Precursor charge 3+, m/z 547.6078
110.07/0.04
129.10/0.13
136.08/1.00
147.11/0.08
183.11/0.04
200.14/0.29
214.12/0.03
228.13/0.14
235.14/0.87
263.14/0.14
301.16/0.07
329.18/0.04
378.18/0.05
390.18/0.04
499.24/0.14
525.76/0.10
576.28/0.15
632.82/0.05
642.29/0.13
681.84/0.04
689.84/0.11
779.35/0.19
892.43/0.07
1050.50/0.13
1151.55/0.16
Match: YVNLTSAIHTYC(cam)AK [confident, 99%]
Mods: carbamidomethylation on C12
Matched intensity: 93%
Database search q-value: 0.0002
From protein: Rhoptry neck protein RON3 (BN1205_064400, V4YW47)
Species: Toxoplasma gondii
Neutral mass: 1639.802 Da
Interpreted peaks: {"110.07": "imm(H)", "129.10": "y1-18", "136.08": "imm(Y)", "147.11": "y1", "200.14": "y2-18", "214.12": "internal VN", "228.13": "internal NL", "235.14": "a2", "263.14": "b2", "329.18": "internal NLT", "378.18": "y3", "390.18": "y6^2", "525.76": "y9^2", "576.28": "y10^2", "632.82": "y11^2", "642.29": "y5", "689.84": "y12^2", "779.35": "y6", "892.43": "y7", "1050.50": "y9", "1151.55": "y10"}

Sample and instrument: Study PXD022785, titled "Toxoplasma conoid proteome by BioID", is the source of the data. Organism: Toxoplasma gondii RH. The sample: strain: RH Δku80 TATi; material: tachyzoites; treatment: biotin; dose: 150 µM; time: 24 h; medium: ED1 medium in human foreskin fibroblasts; extract: streptavidin pulldown. Protein cleavage by trypsin. What were the spectra measured on? Q Exactive.